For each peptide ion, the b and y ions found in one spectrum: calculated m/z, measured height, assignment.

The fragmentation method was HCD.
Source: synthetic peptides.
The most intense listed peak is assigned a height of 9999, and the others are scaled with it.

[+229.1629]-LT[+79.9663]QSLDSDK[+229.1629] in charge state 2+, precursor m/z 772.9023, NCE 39
BEGIN PEAKS
> mass 343.254; i 3701; ion b1+
> mass 376.276; i 9999; ion y1+
> mass 491.303; i 900; ion y2+
> mass 578.335; i 5297; ion y3+
> mass 693.362; i 1700; ion y4+
> mass 806.446; i 1000; ion y5+
> mass 893.478; i 1500; ion y6+
> mass 1021.536; i 900; ion y7+
END PEAKS

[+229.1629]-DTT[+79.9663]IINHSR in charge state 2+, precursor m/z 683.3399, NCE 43
BEGIN PEAKS
> mass 175.119; i 9999; ion y1+
> mass 262.151; i 2900; ion y2+
> mass 345.197; i 7597; ion b1+
> mass 399.210; i 2800; ion y3+
> mass 446.245; i 900; ion b2+
> mass 513.253; i 1999; ion y4+
> mass 626.337; i 2300; ion y5+
> mass 739.421; i 2500; ion y6+
END PEAKS

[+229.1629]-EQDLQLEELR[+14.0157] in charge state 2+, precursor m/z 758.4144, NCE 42
BEGIN PEAKS
> mass 189.135; i 7099; ion y1+
> mass 302.219; i 6298; ion y2+
> mass 359.213; i 3401; ion b1+
> mass 431.261; i 1500; ion y3+
> mass 487.271; i 1600; ion b2+
> mass 560.304; i 400; ion y4+
> mass 602.298; i 9999; ion b3+
> mass 673.388; i 600; ion y5+
> mass 715.382; i 3200; ion b4+
> mass 801.446; i 400; ion y6+
> mass 843.441; i 4799; ion b5+
> mass 914.531; i 2500; ion y7+
> mass 956.525; i 1000; ion b6+
> mass 1029.557; i 500; ion y8+
> mass 1085.568; i 1300; ion b7+
> mass 1157.616; i 500; ion y9+
> mass 1214.610; i 600; ion b8+
END PEAKS

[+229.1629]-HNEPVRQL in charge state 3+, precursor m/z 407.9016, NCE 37
BEGIN PEAKS
> mass 132.102; i 300; ion y1+
> mass 184.118; i 2500; ion b1++
> mass 241.140; i 5698; ion b2++
> mass 305.661; i 700; ion b3++
> mass 306.695; i 600; ion y5++
> mass 367.229; i 9999; ion b1+
> mass 416.262; i 1500; ion y3+
> mass 481.272; i 4099; ion b2+
> mass 515.330; i 2400; ion y4+
> mass 610.315; i 1200; ion b3+
> mass 612.383; i 7997; ion y5+
> mass 741.425; i 400; ion y6+
END PEAKS

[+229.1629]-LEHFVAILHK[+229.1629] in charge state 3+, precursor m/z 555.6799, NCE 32
BEGIN PEAKS
> mass 257.171; i 2700; ion y2++
> mass 305.182; i 1899; ion b3++
> mass 313.713; i 1400; ion y3++
> mass 343.254; i 400; ion b1+
> mass 370.255; i 500; ion y4++
> mass 376.276; i 3701; ion y1+
> mass 378.716; i 4699; ion b4++
> mass 405.774; i 800; ion y5++
> mass 428.250; i 3999; ion b5++
> mass 455.308; i 300; ion y6++
> mass 463.768; i 9999; ion b6++
> mass 472.297; i 600; ion b2+
> mass 513.335; i 6498; ion y2+
> mass 520.311; i 1400; ion b7++
> mass 528.842; i 100; ion y7++
> mass 576.853; i 300; ion b8++
> mass 609.356; i 2800; ion b3+
> mass 626.419; i 3300; ion y3+
> mass 645.382; i 300; ion b9++
> mass 739.503; i 1100; ion y4+
> mass 756.424; i 1100; ion b4+
> mass 810.540; i 1400; ion y5+
> mass 855.493; i 700; ion b5+
> mass 909.608; i 400; ion y6+
> mass 926.530; i 1400; ion b6+
> mass 1039.614; i 900; ion b7+
> mass 1152.698; i 600; ion b8+
END PEAKS

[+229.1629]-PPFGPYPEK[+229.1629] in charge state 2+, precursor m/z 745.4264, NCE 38
BEGIN PEAKS
> mass 327.223; i 1000; ion b1+
> mass 376.276; i 5800; ion y1+
> mass 424.276; i 200; ion b2+
> mass 505.318; i 500; ion y2+
> mass 571.344; i 2300; ion b3+
> mass 582.319; i 200; ion y8++
> mass 602.371; i 9999; ion y3+
> mass 628.366; i 3000; ion b4+
> mass 725.418; i 300; ion b5+
> mass 765.434; i 700; ion y4+
> mass 862.487; i 2700; ion y5+
> mass 888.482; i 1500; ion b6+
> mass 919.509; i 3200; ion y6+
> mass 1066.577; i 700; ion y7+
> mass 1114.577; i 600; ion b8+
> mass 1163.630; i 2600; ion y8+
END PEAKS

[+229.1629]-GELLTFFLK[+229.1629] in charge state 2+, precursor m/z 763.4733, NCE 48
BEGIN PEAKS
> mass 287.192; i 1999; ion b1+
> mass 376.276; i 3100; ion y1+
> mass 416.234; i 9999; ion b2+
> mass 489.360; i 1300; ion y2+
> mass 529.318; i 5200; ion b3+
> mass 636.428; i 700; ion y3+
> mass 642.402; i 2800; ion b4+
> mass 743.450; i 1800; ion b5+
> mass 783.497; i 300; ion y4+
> mass 884.544; i 300; ion y5+
> mass 890.518; i 600; ion b6+
> mass 1037.587; i 200; ion b7+
END PEAKS

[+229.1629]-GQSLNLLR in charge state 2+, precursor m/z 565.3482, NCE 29
BEGIN PEAKS
> mass 175.119; i 9999; ion y1+
> mass 287.192; i 700; ion b1+
> mass 288.203; i 600; ion y2+
> mass 401.287; i 300; ion y3+
> mass 415.250; i 800; ion b2+
> mass 422.256; i 600; ion y7++
> mass 502.282; i 900; ion b3+
> mass 515.330; i 400; ion y4+
> mass 615.366; i 1200; ion b4+
> mass 628.414; i 300; ion y5+
> mass 715.446; i 600; ion y6+
> mass 729.409; i 4099; ion b5+
> mass 842.493; i 3501; ion b6+
> mass 955.577; i 2700; ion b7+
END PEAKS